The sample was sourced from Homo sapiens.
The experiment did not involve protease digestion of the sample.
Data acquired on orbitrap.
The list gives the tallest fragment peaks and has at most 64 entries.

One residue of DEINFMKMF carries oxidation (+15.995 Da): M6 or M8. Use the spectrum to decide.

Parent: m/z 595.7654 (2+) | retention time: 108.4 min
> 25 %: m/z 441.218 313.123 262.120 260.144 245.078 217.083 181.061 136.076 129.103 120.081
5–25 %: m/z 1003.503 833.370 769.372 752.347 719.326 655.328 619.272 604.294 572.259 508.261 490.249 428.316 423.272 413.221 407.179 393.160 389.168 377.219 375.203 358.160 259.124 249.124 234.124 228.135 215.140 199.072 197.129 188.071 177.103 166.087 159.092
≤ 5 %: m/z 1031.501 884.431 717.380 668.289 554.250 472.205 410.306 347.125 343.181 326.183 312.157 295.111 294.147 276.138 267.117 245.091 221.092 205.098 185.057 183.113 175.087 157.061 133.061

Result: site M8, DEINFMKM(ox)F. Looking at y2 at 313.123 and y3 at 441.218, the match is with M8, not with M6.

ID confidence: 0.99
Assignments:
245.078	b2
217.083	a2
120.081	Imm-F
262.120	internal-NF
313.123	y2
441.218	y3
260.144	internal-MK
249.124	y2-CH4SO
393.160	internal-NFM
234.124	internal-NF-CO
228.135	internal-IN
377.219	y3-CH4SO
572.259	y4
166.087	y1
375.203	internal-INF
769.372	y6-CH4SO
508.261	y4-CH4SO
719.326	y5
619.272	b5
833.370	y6
655.328	y5-CH4SO
358.160	b3
407.179	internal-MKM(ox)
295.111	y2-H2O
276.138	internal-KM(ox)
554.250	y4-H2O
472.205	b4